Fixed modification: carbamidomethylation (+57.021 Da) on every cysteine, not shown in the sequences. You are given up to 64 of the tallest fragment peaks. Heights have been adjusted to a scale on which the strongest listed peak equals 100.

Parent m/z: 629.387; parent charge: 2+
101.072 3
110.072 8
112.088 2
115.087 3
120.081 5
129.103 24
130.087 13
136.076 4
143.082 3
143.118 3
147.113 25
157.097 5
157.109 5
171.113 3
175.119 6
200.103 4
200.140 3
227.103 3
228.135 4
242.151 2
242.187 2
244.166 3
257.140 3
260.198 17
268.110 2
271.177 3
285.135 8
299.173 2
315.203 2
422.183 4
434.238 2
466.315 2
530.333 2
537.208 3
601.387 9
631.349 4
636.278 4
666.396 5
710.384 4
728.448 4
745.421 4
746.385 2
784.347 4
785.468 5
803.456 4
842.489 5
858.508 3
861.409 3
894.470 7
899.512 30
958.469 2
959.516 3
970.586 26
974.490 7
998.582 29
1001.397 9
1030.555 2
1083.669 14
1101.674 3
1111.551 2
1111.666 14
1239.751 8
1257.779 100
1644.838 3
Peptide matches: {"RPVLYVGGGVLK": "99%"}
Elemental formula: C59H100N16O14; Calculated mass: 1256.7605 Da; Intensity explained: 64%; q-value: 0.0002; Taxon: Streptomyces rimosus
Peak annotations: 147.113 is y1+, 260.198 is y2+, 530.333 is y6+, 315.203 is y7++, 1101.674 is y11+, 466.315 is b4+, 728.448 is b6+, 785.468 is b7+, 842.489 is b8+, 899.512 is b9+, 998.582 is b10+, 1111.666 is b11+, 129.103 is y1-H2O+, 130.087 is y1-NH3+, 242.187 is y2-H2O+, 970.586 is a10+, 1083.669 is a11+, 1257.779 is parent+, 112.088 is immonium R-NH3, 136.076 is immonium Y

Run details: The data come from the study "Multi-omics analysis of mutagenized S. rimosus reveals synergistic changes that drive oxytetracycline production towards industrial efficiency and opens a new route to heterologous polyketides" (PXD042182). The sample derives from Streptomyces rimosus subsp. rimosus. Digestion enzyme: trypsin. The experiment used Q Exactive HF as its mass spectrometer. Fragment m/z values are singly charged equivalents where a charge could be assigned, and as recorded otherwise.